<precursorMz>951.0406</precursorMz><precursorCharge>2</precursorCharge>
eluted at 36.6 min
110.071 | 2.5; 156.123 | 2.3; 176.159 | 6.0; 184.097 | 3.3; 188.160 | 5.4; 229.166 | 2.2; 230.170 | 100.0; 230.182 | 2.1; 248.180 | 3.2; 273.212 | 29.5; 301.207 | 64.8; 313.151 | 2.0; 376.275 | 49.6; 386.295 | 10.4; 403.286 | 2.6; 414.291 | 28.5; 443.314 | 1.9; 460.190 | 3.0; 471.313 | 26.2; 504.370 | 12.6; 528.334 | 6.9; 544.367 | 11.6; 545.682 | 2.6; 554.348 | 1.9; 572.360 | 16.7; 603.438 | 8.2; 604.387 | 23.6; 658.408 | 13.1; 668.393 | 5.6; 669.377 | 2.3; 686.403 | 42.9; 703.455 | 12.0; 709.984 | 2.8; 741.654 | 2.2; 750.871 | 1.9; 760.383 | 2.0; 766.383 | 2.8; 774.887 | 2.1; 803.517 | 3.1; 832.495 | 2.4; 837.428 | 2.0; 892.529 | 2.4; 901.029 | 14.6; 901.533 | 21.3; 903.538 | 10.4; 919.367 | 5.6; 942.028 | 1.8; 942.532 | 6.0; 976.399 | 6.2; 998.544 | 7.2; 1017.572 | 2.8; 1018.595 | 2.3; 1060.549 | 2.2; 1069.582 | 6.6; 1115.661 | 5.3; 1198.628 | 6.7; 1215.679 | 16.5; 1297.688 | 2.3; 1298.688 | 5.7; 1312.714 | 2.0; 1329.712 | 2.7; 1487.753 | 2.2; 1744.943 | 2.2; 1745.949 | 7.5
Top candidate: [TMT6plex]-ALGTNPTNAEVK[Succinyl]K[TMT6plex]
Estimated probability: 90%
Next best: none in contention
Modified residues: a TMT 6/10/11-plex tag on the N-terminus, succinylation on K12 and a TMT 6/10/11-plex tag on K13
Elemental formula: C77[13C]8H143N19[15N]2O27
Share of listed intensity explained: 76%
Bond coverage: 11 of 12
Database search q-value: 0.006
Protein match: Myosin light chain 1/3, skeletal muscle isoform (Myl1, P05977)
Protein's organism: Mus musculus
Marked peaks: {"cleaved tag": 230.170, "a1": 273.212, "b1": 301.207, "int. TNP": 313.151, "y1": 376.275, "a2": 386.295, "b2": 414.291, "a3": 443.314, "b3": 471.313, "a4": 544.367, "b4-H2O": 554.348, "b4": 572.360, "y2": 604.387, "a5": 658.408, "b5-H2O": 668.393, "b5-NH3": 669.377, "b5": 686.403, "y3": 703.455, "y4": 832.495, "y5": 903.538, "p-H2O++": 942.028, "p-NH3++": 942.532, "b8": 998.544, "y6": 1017.572, "b9": 1069.582, "b10": 1198.628, "y8": 1215.679, "b11": 1297.688, "y9": 1329.712}

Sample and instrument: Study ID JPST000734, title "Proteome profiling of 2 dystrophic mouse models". Organism of origin: Mus musculus. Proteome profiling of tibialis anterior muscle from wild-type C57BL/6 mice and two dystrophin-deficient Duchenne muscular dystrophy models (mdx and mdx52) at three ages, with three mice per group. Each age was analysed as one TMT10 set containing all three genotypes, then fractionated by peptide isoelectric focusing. Recorded for this sample: strain: C57BL/6 background; material: tibialis anterior muscle; health: mixed: healthy and Duchenne muscular dystrophy models; multiplexed genotypes: wild type, mdx, mdx52 (3 mice each); fraction: IEF fraction 58. Proteins were proteolysed with trypsin. Instrument: Q Exactive (fragmentation by HCD).